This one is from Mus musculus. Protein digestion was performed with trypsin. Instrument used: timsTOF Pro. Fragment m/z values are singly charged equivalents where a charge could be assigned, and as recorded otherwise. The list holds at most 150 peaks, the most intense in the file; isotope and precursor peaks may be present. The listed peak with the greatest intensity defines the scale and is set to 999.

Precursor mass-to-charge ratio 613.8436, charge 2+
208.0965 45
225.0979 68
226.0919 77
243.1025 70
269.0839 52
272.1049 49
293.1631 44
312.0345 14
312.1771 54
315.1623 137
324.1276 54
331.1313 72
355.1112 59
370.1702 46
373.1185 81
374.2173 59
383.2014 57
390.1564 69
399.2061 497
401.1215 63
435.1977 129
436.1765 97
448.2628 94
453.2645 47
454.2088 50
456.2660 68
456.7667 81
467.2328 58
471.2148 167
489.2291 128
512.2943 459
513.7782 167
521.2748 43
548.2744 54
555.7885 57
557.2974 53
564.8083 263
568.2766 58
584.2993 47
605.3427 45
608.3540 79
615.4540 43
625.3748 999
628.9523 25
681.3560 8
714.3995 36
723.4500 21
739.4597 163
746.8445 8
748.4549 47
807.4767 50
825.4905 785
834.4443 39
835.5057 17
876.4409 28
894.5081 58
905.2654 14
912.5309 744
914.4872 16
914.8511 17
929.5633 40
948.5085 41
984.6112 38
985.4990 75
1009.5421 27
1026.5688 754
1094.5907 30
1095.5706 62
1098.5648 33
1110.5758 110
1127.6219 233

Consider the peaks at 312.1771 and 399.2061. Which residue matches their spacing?
The gap amounts to 87.0290; the matching residue is serine (S) at residue mass 87.0320.

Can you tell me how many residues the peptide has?
Peptide length = 11 residues.

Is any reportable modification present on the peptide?
Nope.

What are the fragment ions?
  312.18 y2+
  399.21 y3+
  512.29 y4+
  625.37 y5+
  825.49 y7+
  912.53 y8+
  456.77 y8++
  1026.57 y9+
  513.78 y9++
  1127.62 y10+
  315.16 b3+
  489.23 b5+
  608.35 y5-NH3+
  807.48 y7-H2O+
  894.51 y8-H2O+
  1009.54 y9-NH3+
  1110.58 y10-NH3+
  555.79 y10-NH3++
  471.21 b5-H2O+
  584.30 b6-H2O+
  605.34 parent-NH3++
  225.10 internal-SH

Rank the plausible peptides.
VTNSSIIISHR
How sure: 99%

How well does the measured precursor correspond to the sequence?
Theoretical m/z = 613.8462, thus error = -4.3 ppm.

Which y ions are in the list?
y2, y3, y4, y5, y7, y8, y9 and y10.

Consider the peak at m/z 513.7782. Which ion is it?
m/z: 513.7782 | Ion: y9++ | Description: the last 9 residues (NSSIIISHR), charge 2+

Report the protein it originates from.
F-box only protein 6 (Fbxo6, Q9QZN4), residues 241 to 251.